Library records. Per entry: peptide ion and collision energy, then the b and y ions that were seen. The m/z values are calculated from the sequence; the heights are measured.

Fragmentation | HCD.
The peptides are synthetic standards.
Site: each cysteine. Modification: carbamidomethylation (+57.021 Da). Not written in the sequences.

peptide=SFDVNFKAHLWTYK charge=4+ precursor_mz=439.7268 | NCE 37
picco 147.113 int. 100 "y1", picco 235.108 int. 58 "b2", picco 310.176 int. 95 "y2", picco 350.135 int. 17 "b3", picco 411.224 int. 75 "y3", picco 424.227 int. 21 "y6^2"
picco 459.745 int. 4 "y7^2", picco 523.793 int. 39 "y8^2", picco 580.298 int. 11 "b10^2", picco 597.303 int. 100 "y4", picco 654.348 int. 23 "y10^2", picco 710.387 int. 44 "y5"
picco 761.396 int. 4 "y12^2", picco 847.446 int. 41 "y6", picco 918.483 int. 68 "y7", picco 1046.578 int. 21 "y8", picco 1193.647 int. 5 "y9"

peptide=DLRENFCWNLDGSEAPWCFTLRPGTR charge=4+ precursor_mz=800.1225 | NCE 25
picco 175.119 int. 2 "y1", picco 229.118 int. 3 "b2", picco 385.219 int. 4 "b3", picco 388.190 int. 2 "b6^2", picco 430.241 int. 2 "y4", picco 464.240 int. 7 "y11^3"
picco 468.206 int. 2 "b7^2", picco 487.919 int. 2 "y12^3", picco 514.262 int. 2 "b4", picco 554.290 int. 1 "y9^2", picco 561.245 int. 7 "b8^2", picco 617.293 int. 2 "y16^3"
picco 618.267 int. 17 "b9^2", picco 628.305 int. 7 "b5", picco 647.330 int. 2 "y10^2", picco 654.988 int. 3 "y17^3", picco 674.809 int. 27 "b10^2", picco 695.856 int. 53 "y11^2"
picco 731.375 int. 32 "y12^2", picco 755.029 int. 2 "y19^3", picco 775.373 int. 19 "b6", picco 795.896 int. 37 "y13^2", picco 804.349 int. 1 "b13^2", picco 839.412 int. 17 "y14^2"
picco 867.923 int. 69 "y15^2", picco 925.436 int. 100 "y16^2", picco 935.404 int. 30 "b7", picco 981.978 int. 28 "y17^2", picco 990.457 int. 1 "y24^3", picco 1039.000 int. 12 "y18^2"
picco 1121.483 int. 10 "b8", picco 1132.039 int. 4 "y19^2", picco 1235.526 int. 10 "b9", picco 1348.610 int. 2 "b10"

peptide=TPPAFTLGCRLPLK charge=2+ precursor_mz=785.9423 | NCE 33
picco 147.113 int. 10 "y1", picco 199.108 int. 37 "b2", picco 260.197 int. 1 "y2", picco 296.160 int. 8 "b3", picco 357.250 int. 16 "y3", picco 367.198 int. 11 "b4"
picco 470.334 int. 3 "y4", picco 514.266 int. 10 "b5", picco 529.313 int. 2 "y9^2", picco 551.279 int. 2 "b10^2", picco 602.847 int. 4 "y10^2", picco 607.821 int. 2 "b11^2"
picco 615.314 int. 4 "b6", picco 626.435 int. 3 "y5", picco 638.366 int. 3 "y11^2", picco 656.348 int. 2 "b12^2", picco 686.892 int. 39 "y12^2", picco 712.890 int. 3 "b13^2"
picco 728.398 int. 3 "b7", picco 735.419 int. 100 "y13^2", picco 786.465 int. 84 "y6", picco 843.487 int. 30 "y7", picco 956.571 int. 20 "y8", picco 1057.619 int. 30 "y9"
picco 1101.551 int. 5 "b10", picco 1204.687 int. 22 "y10", picco 1214.635 int. 5 "b11", picco 1275.724 int. 16 "y11", picco 1372.777 int. 93 "y12", picco 1424.772 int. 2 "b13"

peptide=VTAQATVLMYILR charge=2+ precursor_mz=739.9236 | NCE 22
picco 175.119 int. 31 "y1", picco 201.123 int. 28 "b2", picco 288.203 int. 22 "y2", picco 400.219 int. 20 "b4", picco 401.287 int. 24 "y3", picco 471.256 int. 33 "b5"
picco 564.350 int. 35 "y4", picco 572.304 int. 22 "b6", picco 604.347 int. 25 "y10^2", picco 639.866 int. 29 "y11^2", picco 671.372 int. 24 "b7", picco 695.391 int. 45 "y5"
picco 784.456 int. 26 "b8", picco 808.475 int. 100 "y6", picco 907.543 int. 40 "y7", picco 915.497 int. 13 "b9", picco 1008.591 int. 78 "y8", picco 1079.628 int. 55 "y9"
picco 1207.687 int. 22 "y10", picco 1278.724 int. 18 "y11"

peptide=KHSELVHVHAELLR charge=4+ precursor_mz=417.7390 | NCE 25
picco 175.119 int. 8 "y1", picco 288.203 int. 6 "y2", picco 298.164 int. 4 "b5^2", picco 325.523 int. 9 "y8^3", picco 356.530 int. 5 "b9^3", picco 369.716 int. 6 "y6^2"
picco 380.209 int. 3 "b10^3", picco 396.240 int. 5 "y10^3", picco 401.287 int. 13 "y3", picco 416.227 int. 3 "b7^2", picco 419.251 int. 7 "y7^2", picco 423.223 int. 8 "b11^3"
picco 468.265 int. 9 "y12^3", picco 487.780 int. 31 "y8^2", picco 513.951 int. 100 "y13^3", picco 530.330 int. 8 "y4", picco 534.291 int. 9 "b9^2", picco 537.314 int. 12 "y9^2"
picco 593.856 int. 8 "y10^2", picco 601.367 int. 6 "y5", picco 658.378 int. 4 "y11^2", picco 701.894 int. 6 "y12^2", picco 738.426 int. 8 "y6", picco 837.494 int. 3 "y7"

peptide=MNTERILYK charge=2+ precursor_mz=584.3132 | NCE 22
picco 147.113 int. 69 "y1", picco 246.091 int. 25 "b2", picco 310.176 int. 94 "y2", picco 347.138 int. 5 "b3", picco 423.260 int. 14 "y3", picco 429.729 int. 12 "b7^2"
picco 461.771 int. 9 "y7^2", picco 476.181 int. 10 "b4", picco 511.260 int. 19 "b8^2", picco 518.793 int. 30 "y8^2", picco 536.344 int. 8 "y4", picco 632.282 int. 10 "b5"
picco 692.445 int. 16 "y5", picco 745.366 int. 21 "b6", picco 821.488 int. 4 "y6", picco 858.450 int. 100 "b7", picco 922.536 int. 31 "y7", picco 1021.514 int. 95 "b8"
picco 1036.579 int. 16 "y8"

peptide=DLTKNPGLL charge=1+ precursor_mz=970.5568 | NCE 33
picco 132.102 int. 1 "y1", picco 229.118 int. 22 "b2", picco 245.186 int. 5 "y2", picco 302.207 int. 2 "y3", picco 330.166 int. 24 "b3", picco 399.260 int. 50 "y4"
picco 458.261 int. 13 "b4", picco 513.303 int. 13 "y5", picco 572.304 int. 100 "b5", picco 641.398 int. 7 "y6", picco 669.357 int. 4 "b6", picco 726.378 int. 3 "b7"
picco 742.446 int. 3 "y7", picco 839.462 int. 10 "b8", picco 855.530 int. 3 "y8"